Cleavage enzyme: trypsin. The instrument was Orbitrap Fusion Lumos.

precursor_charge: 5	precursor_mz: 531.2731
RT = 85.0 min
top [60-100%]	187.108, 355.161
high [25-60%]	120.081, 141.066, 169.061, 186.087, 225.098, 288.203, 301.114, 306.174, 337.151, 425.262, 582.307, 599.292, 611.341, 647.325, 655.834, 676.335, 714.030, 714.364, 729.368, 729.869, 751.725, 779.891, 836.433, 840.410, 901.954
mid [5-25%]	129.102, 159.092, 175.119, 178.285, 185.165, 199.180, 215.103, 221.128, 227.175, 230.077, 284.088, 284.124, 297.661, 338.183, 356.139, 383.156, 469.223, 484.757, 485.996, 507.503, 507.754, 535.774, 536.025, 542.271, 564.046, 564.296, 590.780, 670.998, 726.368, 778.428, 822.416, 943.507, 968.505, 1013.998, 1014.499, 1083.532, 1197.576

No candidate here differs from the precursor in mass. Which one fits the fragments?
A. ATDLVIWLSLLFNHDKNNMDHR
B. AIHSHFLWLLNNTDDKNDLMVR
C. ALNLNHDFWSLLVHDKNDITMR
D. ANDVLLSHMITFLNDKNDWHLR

Best fit: D
For the b and y ions, the match counts are 1 for A, 1 for B, 1 for C and 25 for D.

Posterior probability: 0.99
Assignments: imm F = 120.081 | imm W = 159.092 | b2-NH3 = 169.061 | y1 = 175.119 | b2 = 186.087 | int DV-CO = 187.108 | int LL-CO = 199.180 | int DV = 215.103 | int SH = 225.098 | int LL = 227.175 | int ND = 230.077 | b3-NH3 = 284.088 | y2 = 288.203 | y4-NH3^2+ = 297.661 | b3 = 301.114 | y4^2+ = 306.174 | int LSH = 338.183 | int SHM = 356.139 | b4-NH3 = 383.156 | y3 = 425.262 | int LSHM = 469.223 | y7^2+ = 484.757 | y8^2+ = 542.271 | y9-NH3^2+ = 590.780 | y9^2+ = 599.292 | y4 = 611.341 | y15^3+ = 647.325 | y10^2+ = 655.834 | y16^3+ = 676.335 | y17^3+ = 714.030 | y17^3+ isotope = 714.364 | y5 = 726.368 | y11^2+ = 729.368 | y11^2+ isotope = 729.869 | y18^3+ = 751.725 | y12^2+ = 779.891 | y13^2+ = 836.433 | y6 = 840.410 | y14^2+ = 901.954 | y7 = 968.505 | y16^2+ = 1013.998 | y16^2+ isotope = 1014.499 | y8 = 1083.532 | y9 = 1197.576